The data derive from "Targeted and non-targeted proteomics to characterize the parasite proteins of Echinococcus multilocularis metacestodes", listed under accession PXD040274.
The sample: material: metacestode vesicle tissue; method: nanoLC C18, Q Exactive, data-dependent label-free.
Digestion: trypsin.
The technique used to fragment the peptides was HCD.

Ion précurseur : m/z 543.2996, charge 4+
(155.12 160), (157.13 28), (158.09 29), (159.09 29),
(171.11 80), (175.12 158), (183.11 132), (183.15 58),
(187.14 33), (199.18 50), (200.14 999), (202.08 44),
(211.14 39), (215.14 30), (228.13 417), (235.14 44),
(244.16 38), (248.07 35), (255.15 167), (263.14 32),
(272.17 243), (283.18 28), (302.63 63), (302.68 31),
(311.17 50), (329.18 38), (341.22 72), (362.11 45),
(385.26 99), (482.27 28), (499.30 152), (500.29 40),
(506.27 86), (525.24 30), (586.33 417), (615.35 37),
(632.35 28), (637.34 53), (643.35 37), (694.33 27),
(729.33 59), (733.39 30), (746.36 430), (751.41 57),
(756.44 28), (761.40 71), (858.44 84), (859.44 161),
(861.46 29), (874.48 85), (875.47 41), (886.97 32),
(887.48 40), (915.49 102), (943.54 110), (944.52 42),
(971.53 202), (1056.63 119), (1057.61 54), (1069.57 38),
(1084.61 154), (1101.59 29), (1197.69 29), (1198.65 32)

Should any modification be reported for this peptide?
Yes, it has carbamidomethylation on C14.

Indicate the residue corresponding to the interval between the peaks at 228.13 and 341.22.
The observed gap, 113.09, agrees with the residue mass of leucine or isoleucine (L/I), 113.08.

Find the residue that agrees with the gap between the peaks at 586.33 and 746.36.
The peaks are 160.03 apart, matching cysteine (C) with carbamidomethylation with residue mass 160.03.

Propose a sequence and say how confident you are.
NIIGGTIFREPIIC[Carbamidomethyl]SNIPR
Certainty: near certain, 99%
Other contenders: n/a

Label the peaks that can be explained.
158.09 → y1-NH3
171.11 → internal IG
175.12 → y1
183.15 → internal PI-CO
187.14 → internal TI-CO
200.14 → a2
202.08 → internal SN
211.14 → internal PI
215.14 → internal TI
228.13 → b2
248.07 → internal C[Carbamidomethyl]S
255.15 → y2-NH3
272.17 → y2
329.18 → internal IGGT
341.22 → b3
362.11 → internal C[Carbamidomethyl]SN
385.26 → y3
482.27 → y4-NH3
499.30 → y4
586.33 → y5
729.33 → y6-NH3
746.36 → y6
751.41 → y12++
859.44 → y7
886.97 → y15++
887.48 → y15++ M+1
915.49 → y16++
1069.57 → y9
1101.59 → b10
1198.65 → b11

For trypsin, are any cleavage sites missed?
1; cleavage was missed after R9.

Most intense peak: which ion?
The identity of the m/z 200.14 peak is a2: the first 2 residues (NI), charge 1+, minus CO.

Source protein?
Isocitrate dehydrogenase [NADP] (EmuJ_001068500, A0A068YDW6), residues 112 to 130; number of other genes with the same peptide: 1.